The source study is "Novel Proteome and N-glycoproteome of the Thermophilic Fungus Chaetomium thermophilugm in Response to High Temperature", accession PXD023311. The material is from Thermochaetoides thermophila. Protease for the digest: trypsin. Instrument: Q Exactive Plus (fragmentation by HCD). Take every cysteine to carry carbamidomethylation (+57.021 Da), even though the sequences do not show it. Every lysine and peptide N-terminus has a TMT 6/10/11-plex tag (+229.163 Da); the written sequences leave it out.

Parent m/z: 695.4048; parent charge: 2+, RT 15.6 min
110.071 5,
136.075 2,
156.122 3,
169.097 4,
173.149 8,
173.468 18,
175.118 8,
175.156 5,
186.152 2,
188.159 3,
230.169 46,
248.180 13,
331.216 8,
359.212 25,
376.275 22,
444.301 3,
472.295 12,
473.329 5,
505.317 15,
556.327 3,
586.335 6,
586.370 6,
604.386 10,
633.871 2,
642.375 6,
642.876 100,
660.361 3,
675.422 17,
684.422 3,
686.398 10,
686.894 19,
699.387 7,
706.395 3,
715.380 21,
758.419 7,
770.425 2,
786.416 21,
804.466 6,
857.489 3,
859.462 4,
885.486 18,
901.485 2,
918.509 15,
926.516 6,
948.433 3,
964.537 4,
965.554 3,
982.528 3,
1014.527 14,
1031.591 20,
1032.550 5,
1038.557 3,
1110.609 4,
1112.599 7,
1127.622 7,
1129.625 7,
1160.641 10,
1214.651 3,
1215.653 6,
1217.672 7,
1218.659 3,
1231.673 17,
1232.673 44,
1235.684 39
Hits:
- ELNEAVEK - 99%
Molecular formula: C55[13C]8H106N12[15N]2O20
Theoretical neutral mass: 1388.7917 Da
Mass error: +2.4 ppm
Cleavages seen: 7 of 7
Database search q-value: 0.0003
Protein match: protein-ribulosamine 3-kinase (CTHT_0007490, G0RYQ2)
Residues: 171-178
Protein's organism: Chaetomium thermophilum
Measured neutral mass: 1388.795 Da
Order not fixed by the main ion series: none
Labelled peaks: {"230.17": "tag ion", "331.22": "a1", "359.21": "b1", "376.28": "y1", "444.30": "a2", "472.30": "b2", "505.32": "y2", "586.34": "b3", "586.37": "y3-H2O", "604.39": "y3", "675.42": "y4", "686.40": "parent-H2O++", "686.89": "parent-NH3++", "715.38": "b4", "758.42": "a5", "786.42": "b5", "804.47": "y5", "857.49": "a6", "885.49": "b6", "901.49": "y6-NH3", "918.51": "y6", "1014.53": "b7", "1031.59": "y7"}